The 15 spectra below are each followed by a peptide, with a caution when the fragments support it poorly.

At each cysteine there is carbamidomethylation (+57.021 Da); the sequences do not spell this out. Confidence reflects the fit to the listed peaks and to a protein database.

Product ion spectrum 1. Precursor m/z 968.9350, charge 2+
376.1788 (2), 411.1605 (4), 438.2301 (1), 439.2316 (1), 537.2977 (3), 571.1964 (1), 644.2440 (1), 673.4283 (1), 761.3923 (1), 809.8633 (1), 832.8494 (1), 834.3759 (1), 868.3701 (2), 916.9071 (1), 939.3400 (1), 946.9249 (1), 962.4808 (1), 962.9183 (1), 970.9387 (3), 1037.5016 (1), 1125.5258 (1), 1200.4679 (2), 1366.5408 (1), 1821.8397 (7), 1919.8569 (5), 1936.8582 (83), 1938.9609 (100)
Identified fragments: 438.2301 (y4), 537.2977 (y5 +V), 1125.5258 (y10), 1821.8397 (y16), 411.1605 (b4), 571.1964 (b5 +C), 1200.4679 (b10), 644.2440 (b11^2+ +S), 1936.8582 (precursor)
Top candidate: DGTHCLQCNNSLVYGAK
Match probability: 90%
Competing matches: nothing close
Formula: C79H125N25O28S2
Error: -0.7 ppm
From protein: Zona pellucida-binding protein 1 (Zpbp, Q62522)

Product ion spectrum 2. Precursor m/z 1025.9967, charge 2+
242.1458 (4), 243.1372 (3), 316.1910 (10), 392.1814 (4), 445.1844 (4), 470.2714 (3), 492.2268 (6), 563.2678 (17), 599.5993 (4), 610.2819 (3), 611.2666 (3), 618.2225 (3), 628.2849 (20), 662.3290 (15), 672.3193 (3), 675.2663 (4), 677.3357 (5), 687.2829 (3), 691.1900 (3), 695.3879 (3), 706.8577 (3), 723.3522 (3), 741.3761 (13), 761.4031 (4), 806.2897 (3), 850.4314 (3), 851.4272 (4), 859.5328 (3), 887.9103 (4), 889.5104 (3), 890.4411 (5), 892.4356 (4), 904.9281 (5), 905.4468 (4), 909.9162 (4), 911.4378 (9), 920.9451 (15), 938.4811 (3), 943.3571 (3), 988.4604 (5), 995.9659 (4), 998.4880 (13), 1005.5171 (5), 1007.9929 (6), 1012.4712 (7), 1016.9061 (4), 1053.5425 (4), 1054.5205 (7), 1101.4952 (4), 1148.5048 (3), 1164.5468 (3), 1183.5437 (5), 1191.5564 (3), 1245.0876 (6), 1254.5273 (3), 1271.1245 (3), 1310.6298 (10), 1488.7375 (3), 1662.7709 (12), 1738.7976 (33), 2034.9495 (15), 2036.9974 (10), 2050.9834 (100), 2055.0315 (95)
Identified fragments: 492.2268 (y4), 563.2678 (y5 +A), 662.3290 (y6 +V), 761.4031 (y7 +V), 890.4411 (y8 +E), 1310.6298 (y11 +QEY), 904.9281 (y15^2+), 243.1372 (b2 +EL), 628.2849 (b5 +QQE), 741.3761 (b6 +L), 998.4880 (b8 +QE), 1488.7375 (b12), 1164.5468 (y10-H2O), 1662.7709 (y14-H2O), 610.2819 (b5-H2O), 611.2666 (b5-NH3), 851.4272 (b7-H2O), 2050.9834 (precursor), 392.1814 (YEV internal)
Top candidate: ELQQELQEYEVVAESEK
Match probability: 99%
Competing matches: nothing close
Formula: C88H139N21O35
Error: +2.2 ppm
From protein: Synapse-associated protein 1 (Syap1, Q9D5V6)

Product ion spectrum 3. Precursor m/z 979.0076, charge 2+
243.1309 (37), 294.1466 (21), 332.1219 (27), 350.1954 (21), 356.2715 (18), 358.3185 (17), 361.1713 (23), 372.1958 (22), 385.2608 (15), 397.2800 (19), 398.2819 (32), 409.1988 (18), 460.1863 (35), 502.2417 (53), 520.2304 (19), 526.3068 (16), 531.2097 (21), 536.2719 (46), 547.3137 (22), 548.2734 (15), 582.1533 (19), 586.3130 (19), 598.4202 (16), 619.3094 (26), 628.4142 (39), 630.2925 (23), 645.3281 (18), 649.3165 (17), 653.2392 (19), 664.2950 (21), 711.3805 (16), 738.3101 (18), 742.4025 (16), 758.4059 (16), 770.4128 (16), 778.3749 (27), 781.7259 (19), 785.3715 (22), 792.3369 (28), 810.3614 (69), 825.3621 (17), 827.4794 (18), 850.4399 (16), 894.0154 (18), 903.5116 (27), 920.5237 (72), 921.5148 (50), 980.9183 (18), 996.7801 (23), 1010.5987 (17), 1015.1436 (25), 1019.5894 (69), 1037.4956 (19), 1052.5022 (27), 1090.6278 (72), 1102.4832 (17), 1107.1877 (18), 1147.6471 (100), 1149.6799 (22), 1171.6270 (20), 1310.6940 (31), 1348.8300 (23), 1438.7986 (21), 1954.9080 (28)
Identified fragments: 628.4142 (y5), 920.5237 (y7 +YE), 1019.5894 (y8 +V), 1090.6278 (y9 +A), 1147.6471 (y10 +G), 243.1309 (b2 +EL), 810.3614 (b6), 1037.4956 (b9 +GAV), 711.3805 (y12-NH3^2+), 372.1958 (b3-H2O)
Top candidate: ELFEQYGAVYEINILR
Match probability: 90%
Competing matches: nothing close
Formula: C91H137N21O27
Error: +0.7 ppm
From protein: CUGBP Elav-like family member 1 (Celf1, P28659)

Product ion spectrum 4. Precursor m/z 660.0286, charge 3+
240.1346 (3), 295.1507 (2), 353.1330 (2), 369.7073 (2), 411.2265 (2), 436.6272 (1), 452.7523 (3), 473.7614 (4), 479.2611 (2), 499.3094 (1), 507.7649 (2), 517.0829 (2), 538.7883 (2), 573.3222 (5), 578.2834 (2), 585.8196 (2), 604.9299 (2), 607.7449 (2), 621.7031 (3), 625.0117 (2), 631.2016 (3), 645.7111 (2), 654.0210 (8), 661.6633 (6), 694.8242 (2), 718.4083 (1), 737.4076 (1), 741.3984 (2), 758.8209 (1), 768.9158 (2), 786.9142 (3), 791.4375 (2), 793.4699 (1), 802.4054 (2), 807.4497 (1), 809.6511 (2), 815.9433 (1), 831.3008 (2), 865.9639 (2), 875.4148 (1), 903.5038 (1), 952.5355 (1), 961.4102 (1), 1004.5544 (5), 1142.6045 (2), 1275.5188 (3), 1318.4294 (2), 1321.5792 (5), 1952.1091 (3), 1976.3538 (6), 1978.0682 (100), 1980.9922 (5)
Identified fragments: 578.2834 (y6), 903.5038 (y9 +LLV), 1004.5544 (y10 +T), 786.9142 (b14^2+), 865.9639 (b16^2+ +SA), 718.4083 (b6-H2O), 585.8196 (b10-H2O^2+), 654.0210 (precursor-H2O^3+), 1978.0682 (precursor)
Top candidate: RVLEHTTHTLLVGDSATK
Match probability: 90%
Competing matches: nothing close
Formula: C85H144N26O28
Error: -0.2 ppm
From protein: N(4)-(beta-N-acetylglucosaminyl)-L-asparaginase (Aga, Q64191)

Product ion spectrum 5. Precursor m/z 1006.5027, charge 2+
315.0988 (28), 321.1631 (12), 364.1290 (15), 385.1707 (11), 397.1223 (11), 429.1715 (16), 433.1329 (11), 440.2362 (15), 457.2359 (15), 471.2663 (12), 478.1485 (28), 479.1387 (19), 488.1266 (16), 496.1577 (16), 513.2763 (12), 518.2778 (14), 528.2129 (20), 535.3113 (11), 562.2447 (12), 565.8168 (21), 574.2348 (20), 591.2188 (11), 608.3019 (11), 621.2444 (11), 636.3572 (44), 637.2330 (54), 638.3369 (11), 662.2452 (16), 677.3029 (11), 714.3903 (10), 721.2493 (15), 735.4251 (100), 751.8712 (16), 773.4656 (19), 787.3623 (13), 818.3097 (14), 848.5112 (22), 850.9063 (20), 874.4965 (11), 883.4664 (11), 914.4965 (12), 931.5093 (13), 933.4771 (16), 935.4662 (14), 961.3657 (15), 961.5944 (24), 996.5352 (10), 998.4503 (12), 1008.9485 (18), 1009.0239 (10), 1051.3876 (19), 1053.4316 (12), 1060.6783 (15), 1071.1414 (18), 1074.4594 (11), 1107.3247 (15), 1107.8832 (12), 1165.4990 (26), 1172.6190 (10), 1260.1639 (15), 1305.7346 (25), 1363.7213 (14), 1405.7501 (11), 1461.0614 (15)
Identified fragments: 535.3113 (y5), 636.3572 (y6 +T), 735.4251 (y7 +V), 848.5112 (y8 +I), 961.5944 (y9 +I), 637.2330 (b5), 518.2778 (y5-NH3)
Top candidate: EM[+15.9949]SCIAEDVIIVTSSLTK
Match probability: 90%
Competing matches: nothing close
Formula: C84H146N20O32S2
Error: +2.7 ppm
From protein: Coatomer subunit gamma-1 (Copg1, Q9QZE5)

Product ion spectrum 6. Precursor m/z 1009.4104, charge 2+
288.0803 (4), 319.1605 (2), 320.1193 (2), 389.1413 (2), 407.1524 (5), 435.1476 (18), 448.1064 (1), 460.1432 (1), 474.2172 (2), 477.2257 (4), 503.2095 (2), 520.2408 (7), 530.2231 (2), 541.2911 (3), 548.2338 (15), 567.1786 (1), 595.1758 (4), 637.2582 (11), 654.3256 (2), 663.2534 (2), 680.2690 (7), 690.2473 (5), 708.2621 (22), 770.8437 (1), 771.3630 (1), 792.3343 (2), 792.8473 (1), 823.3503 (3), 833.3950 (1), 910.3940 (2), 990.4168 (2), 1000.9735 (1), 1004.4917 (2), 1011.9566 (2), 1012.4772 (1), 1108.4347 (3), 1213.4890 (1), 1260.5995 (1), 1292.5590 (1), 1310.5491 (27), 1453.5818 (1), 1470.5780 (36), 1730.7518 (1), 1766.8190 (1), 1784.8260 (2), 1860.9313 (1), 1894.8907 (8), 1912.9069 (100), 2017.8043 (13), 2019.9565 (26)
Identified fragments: 319.1605 (y3 +DGK), 477.2257 (y5 +GT), 637.2582 (y6 +C), 823.3503 (y8 +SV), 910.3940 (y9 +S), 1213.4890 (y12 +SDT), 1310.5491 (y13 +P), 1470.5780 (y14 +C), 792.3343 (y15^2+ +I), 1730.7518 (y16 +F), 288.0803 (b3 +DGD), 435.1476 (b4 +F), 548.2338 (b5 +I), 708.2621 (b6 +C), 1108.4347 (b10), 1292.5590 (y13-H2O), 1453.5818 (y14-NH3), 530.2231 (b5-H2O), 690.2473 (b6-H2O), 407.1524 (a4), 520.2408 (a5), 680.2690 (a6), 2017.8043 (precursor)
Top candidate: DGDFICPSDTSSVCGTDGK
Match probability: 99%
Competing matches: nothing close
Formula: C80H124N22O35S2
Error: +1.1 ppm
From protein: Serine peptidase inhibitor, Kazal type 5 (Spink5, Q148R4)

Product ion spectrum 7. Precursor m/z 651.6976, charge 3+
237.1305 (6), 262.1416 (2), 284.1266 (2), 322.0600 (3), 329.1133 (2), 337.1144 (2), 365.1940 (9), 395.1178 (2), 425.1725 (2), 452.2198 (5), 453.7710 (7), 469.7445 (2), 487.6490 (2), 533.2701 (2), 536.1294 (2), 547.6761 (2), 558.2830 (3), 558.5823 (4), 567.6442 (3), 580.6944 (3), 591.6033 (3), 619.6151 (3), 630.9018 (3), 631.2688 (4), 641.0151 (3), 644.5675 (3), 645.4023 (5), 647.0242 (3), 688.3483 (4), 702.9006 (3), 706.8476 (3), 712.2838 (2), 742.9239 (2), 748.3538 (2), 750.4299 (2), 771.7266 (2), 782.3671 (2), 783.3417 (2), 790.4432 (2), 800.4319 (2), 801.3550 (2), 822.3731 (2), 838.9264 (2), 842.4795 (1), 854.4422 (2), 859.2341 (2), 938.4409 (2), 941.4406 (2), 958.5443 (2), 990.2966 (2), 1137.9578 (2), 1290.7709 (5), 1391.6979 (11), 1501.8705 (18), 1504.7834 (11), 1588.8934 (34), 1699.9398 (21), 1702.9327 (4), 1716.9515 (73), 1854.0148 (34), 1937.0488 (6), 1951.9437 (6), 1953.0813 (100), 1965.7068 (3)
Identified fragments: 645.4023 (y11^2+), 702.9006 (y12^2+ +D), 1501.8705 (y13 +P), 1588.8934 (y14 +S), 1716.9515 (y15 +Q), 1854.0148 (y16 +H), 237.1305 (b2 +VH), 365.1940 (b3 +Q), 452.2198 (b4 +S), 822.3731 (b8), 742.9239 (y13-NH3^2+), 1699.9398 (y15-NH3), 1953.0813 (precursor)
Top candidate: VHQSPDGTLLIHNLRPR
Match probability: 90%
Competing matches: nothing close
Formula: C85H141N29O24
Error: +0.3 ppm
From protein: Papilin (Papln, Q9EPX2)

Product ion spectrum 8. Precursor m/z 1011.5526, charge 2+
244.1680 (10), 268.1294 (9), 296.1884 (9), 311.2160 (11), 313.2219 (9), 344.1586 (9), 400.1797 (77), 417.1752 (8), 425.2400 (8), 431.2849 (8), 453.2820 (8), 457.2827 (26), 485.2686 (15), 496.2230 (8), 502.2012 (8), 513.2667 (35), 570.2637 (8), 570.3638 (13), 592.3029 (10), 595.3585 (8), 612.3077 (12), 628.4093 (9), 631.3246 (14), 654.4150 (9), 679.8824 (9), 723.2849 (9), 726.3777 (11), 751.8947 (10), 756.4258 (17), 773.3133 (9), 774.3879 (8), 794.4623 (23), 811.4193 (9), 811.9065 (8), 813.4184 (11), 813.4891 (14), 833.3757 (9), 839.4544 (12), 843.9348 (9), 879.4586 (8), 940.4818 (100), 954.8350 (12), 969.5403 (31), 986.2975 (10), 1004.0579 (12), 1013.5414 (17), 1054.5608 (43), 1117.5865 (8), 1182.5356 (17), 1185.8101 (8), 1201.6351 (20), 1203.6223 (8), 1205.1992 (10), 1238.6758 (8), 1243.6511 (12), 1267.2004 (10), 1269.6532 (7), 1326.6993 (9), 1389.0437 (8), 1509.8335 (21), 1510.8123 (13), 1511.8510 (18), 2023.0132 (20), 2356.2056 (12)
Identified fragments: 940.4818 (y8), 1509.8335 (y13), 400.1797 (b4), 513.2667 (b5 +I), 969.5403 (b9), 268.1294 (b3-NH3), 592.3029 (b6-H2O), 485.2686 (a5), 425.2400 (DIPV internal), 457.2827 (PVLF internal), 570.3638 (PVLFI internal)
Top candidate: GNLDIPVLFIPSTMTLYK
Match probability: 60%
Competing matches: nothing close

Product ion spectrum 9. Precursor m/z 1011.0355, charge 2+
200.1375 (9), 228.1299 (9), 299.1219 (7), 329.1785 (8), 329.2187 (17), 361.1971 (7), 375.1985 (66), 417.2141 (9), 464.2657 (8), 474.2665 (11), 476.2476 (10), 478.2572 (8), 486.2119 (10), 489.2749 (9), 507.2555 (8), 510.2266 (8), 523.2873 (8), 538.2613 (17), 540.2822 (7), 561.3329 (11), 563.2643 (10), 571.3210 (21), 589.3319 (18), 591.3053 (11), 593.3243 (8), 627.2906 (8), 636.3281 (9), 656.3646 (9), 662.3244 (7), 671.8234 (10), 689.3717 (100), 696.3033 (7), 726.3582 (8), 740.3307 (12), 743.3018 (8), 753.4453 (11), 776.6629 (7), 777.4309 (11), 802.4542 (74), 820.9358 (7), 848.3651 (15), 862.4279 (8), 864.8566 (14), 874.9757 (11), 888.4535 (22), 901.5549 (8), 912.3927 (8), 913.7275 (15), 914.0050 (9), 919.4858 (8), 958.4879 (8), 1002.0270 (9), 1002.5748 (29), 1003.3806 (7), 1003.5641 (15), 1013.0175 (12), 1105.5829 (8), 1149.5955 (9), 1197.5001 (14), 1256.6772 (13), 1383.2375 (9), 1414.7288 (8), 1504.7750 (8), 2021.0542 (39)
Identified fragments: 464.2657 (y4), 689.3717 (y7 +PAG), 802.4542 (y8 +L), 1002.5748 (y10 +TV), 228.1299 (b2 +NL), 375.1985 (b3 +F), 589.3319 (b5 +LT), 888.4535 (b8 +GNQ), 1414.7288 (y14-H2O), 571.3210 (b5-H2O), 200.1375 (a2), 1002.0270 (precursor-H2O^2+), 2021.0542 (precursor)
Top candidate: NLFLTGNQMTVLPAGAFAR
Match probability: 90%
Competing matches: nothing close
Formula: C91H145N25O25S
Error: +0.0 ppm
From protein: Trophoblast glycoprotein (Tpbg, Q9Z0L0)

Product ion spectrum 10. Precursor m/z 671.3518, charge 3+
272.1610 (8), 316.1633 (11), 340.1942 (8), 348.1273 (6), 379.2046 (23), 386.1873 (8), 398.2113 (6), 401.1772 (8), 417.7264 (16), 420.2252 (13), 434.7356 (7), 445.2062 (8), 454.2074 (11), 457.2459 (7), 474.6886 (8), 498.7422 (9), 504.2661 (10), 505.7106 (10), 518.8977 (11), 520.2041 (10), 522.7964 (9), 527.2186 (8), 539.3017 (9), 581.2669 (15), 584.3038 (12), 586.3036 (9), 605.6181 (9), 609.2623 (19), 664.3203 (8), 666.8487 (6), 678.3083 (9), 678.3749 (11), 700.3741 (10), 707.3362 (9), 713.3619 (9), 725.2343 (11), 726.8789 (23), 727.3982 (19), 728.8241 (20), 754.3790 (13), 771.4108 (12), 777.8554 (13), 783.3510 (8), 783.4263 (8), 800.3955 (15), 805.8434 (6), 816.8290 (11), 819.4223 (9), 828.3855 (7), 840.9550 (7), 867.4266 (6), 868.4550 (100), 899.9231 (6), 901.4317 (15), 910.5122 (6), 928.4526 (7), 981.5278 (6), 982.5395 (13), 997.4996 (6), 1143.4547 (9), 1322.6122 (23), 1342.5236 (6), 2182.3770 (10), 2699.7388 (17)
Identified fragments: 700.3741 (y6), 771.4108 (y7 +A), 868.4550 (y8 +P), 434.7356 (y8^2+), 754.3790 (y7-NH3), 727.3982 (b7-H2O)
Top candidate: VNLSFPSAQSLPASDTHLK
Match probability: 60%
Competing matches: nothing close

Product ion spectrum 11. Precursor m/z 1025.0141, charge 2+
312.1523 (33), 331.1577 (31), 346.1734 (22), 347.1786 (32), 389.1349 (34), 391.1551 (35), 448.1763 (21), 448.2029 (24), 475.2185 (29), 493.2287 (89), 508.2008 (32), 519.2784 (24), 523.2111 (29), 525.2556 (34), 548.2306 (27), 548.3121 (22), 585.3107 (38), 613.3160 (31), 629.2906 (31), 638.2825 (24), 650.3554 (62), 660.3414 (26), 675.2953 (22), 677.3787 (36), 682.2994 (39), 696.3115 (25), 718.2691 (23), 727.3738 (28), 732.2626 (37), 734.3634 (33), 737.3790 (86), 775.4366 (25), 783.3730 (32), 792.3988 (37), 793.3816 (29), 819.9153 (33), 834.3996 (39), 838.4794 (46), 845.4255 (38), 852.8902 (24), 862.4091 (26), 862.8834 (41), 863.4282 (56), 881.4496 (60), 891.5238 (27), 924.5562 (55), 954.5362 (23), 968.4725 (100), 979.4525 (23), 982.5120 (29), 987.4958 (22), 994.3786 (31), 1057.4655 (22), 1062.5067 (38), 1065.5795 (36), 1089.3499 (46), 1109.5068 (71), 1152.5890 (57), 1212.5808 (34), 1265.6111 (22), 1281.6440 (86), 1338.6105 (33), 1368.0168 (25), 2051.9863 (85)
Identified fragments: 650.3554 (y5), 737.3790 (y6 +S), 881.4496 (y8 +GS), 1152.5890 (y11 +ALS), 493.2287 (b4), 968.4725 (b8), 863.4282 (y8-H2O), 346.1734 (b3-H2O), 475.2185 (b4-H2O), 638.2825 (b5-H2O), 519.2784 (LEYI internal)
Top candidate: YSLEYIQALSGSSFDQIK
Match probability: 90%
Competing matches: nothing close
Formula: C93H141N21O31
Error: +1.7 ppm
From protein: Uroporphyrinogen-III synthase (Uros, P51163)

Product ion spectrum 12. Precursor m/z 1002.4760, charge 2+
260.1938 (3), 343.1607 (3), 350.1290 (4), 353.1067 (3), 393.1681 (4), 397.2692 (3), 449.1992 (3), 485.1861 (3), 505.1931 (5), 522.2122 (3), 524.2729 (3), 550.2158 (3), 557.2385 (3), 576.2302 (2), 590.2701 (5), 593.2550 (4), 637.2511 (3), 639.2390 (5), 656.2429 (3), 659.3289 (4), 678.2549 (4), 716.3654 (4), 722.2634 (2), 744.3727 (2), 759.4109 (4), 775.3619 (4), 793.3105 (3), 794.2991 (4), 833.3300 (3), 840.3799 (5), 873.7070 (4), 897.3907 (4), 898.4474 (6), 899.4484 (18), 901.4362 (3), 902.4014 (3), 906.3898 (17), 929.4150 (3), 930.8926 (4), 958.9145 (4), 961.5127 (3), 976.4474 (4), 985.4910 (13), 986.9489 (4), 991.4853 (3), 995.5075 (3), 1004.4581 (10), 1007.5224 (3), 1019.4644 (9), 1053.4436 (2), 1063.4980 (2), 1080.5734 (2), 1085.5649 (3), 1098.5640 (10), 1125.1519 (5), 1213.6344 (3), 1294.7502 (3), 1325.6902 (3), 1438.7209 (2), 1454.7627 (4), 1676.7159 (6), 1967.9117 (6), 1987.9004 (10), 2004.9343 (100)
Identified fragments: 260.1938 (y2 +IK), 898.4474 (y8), 985.4910 (y9 +S), 1098.5640 (y10 +L), 1325.6902 (y12 +NL), 550.2158 (b5), 793.3105 (b7 +EN), 906.3898 (b8 +L), 1019.4644 (b9 +L), 929.4150 (b17^2+)
Top candidate: AEEGYENLLSPSDMAHIK
Match probability: 90%
Competing matches: nothing close
Formula: C86H134N22O31S
Error: +3.4 ppm
From protein: Alpha-2-macroglobulin receptor-associated protein (Lrpap1, P55302)

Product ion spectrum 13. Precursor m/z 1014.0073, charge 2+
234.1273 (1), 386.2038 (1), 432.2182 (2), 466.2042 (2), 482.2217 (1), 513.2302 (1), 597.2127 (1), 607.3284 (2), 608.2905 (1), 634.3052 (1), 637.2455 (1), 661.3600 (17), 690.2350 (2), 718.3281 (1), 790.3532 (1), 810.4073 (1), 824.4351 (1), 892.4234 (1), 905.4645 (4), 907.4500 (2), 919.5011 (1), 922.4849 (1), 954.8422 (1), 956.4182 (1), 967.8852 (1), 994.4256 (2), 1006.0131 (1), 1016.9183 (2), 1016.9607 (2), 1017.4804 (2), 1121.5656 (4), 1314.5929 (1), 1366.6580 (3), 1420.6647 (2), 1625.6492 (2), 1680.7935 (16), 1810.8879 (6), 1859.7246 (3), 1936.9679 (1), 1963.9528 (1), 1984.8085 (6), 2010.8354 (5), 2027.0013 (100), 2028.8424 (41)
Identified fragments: 661.3600 (y5), 1121.5656 (y9), 1420.6647 (y12 +QGN), 1680.7935 (y14 +PY), 607.3284 (b5), 1366.6580 (b12), 905.4645 (y7-H2O), 2027.0013 (precursor)
Top candidate: AFKPYQGNPTFDPEFIR
Match probability: 90%
Competing matches: nothing close
Formula: C96H135N23O26
Error: +2.6 ppm
From protein: Dynein axonemal heavy chain 17 (Dnah17, Q69Z23)

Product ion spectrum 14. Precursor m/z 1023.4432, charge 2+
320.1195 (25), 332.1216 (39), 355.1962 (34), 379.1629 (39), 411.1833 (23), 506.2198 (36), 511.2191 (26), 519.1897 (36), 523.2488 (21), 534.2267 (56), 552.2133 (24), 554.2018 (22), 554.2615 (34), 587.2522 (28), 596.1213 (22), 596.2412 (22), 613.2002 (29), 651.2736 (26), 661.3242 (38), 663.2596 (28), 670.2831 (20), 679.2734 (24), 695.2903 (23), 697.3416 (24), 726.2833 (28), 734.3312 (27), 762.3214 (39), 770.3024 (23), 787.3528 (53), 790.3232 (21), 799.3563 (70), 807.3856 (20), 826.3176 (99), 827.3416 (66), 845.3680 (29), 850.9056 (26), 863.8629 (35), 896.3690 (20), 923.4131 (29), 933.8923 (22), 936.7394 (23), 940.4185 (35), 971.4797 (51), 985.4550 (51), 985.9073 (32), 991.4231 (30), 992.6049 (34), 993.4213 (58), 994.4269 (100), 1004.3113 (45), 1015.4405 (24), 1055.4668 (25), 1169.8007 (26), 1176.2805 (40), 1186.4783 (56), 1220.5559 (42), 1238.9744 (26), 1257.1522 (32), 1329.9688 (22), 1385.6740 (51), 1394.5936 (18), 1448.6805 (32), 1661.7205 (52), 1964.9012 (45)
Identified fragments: 896.3690 (y8), 993.4213 (y9 +P), 1220.5559 (y11 +IN), 1448.6805 (y13 +VE), 826.3176 (b7), 332.1216 (b3-H2O), 679.2734 (b6-H2O)
Top candidate: YDATM[+15.9949]VEINPM[+15.9949]VEDSDGK
Match probability: 60%
Competing matches: nothing close

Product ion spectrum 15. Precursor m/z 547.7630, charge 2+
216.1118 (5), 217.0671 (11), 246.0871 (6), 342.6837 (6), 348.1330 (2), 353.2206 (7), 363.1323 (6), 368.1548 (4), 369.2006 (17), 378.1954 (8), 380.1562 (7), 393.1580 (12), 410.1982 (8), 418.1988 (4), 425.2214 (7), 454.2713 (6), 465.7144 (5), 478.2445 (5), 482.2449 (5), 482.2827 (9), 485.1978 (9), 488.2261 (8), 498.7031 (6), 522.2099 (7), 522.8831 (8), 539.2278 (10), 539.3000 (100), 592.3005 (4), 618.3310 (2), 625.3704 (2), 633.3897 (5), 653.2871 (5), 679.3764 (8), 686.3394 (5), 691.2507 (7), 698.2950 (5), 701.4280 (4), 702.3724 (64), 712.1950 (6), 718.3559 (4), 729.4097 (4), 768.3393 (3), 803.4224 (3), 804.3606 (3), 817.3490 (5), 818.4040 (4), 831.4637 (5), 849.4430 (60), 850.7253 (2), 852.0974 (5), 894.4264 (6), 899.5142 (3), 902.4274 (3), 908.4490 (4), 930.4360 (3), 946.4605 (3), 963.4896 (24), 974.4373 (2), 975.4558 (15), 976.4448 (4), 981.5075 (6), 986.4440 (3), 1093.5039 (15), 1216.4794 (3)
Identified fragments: 369.2006 (y3 +HGR), 482.2827 (y4 +L), 539.3000 (y5 +G), 702.3724 (y6 +Y), 849.4430 (y7 +F), 425.2214 (y7^2+), 963.4896 (y8 +N), 482.2449 (y8^2+), 246.0871 (b2 +MN), 393.1580 (b3 +F), 946.4605 (y8-NH3)
Top candidate: MNFYGLHGR
Match probability: 99%
Competing matches: nothing close
Formula: C49H71N15O12S
Error: -1.2 ppm

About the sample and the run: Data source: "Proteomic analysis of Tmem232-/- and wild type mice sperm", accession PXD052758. The sample material stems from Mus musculus. Proteins were cut into peptides with trypsin. The instrument in this experiment was timsTOF Pro. Fragment m/z values are singly charged equivalents where a charge could be assigned, and as recorded otherwise.